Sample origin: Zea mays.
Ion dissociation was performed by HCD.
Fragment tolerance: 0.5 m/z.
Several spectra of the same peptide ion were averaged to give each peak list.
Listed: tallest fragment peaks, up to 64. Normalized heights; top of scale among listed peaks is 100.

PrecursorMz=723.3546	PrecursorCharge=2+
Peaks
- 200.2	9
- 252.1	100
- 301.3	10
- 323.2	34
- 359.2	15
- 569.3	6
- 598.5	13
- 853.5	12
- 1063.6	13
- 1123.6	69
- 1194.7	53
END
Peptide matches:
- GGHASNDEILSFAK: 0.60
Labelled peaks: y2-18 200.2, b3 252.1, b4 323.2, a9 853.5, b11-18 1063.6, y10 1123.6, y11 1194.7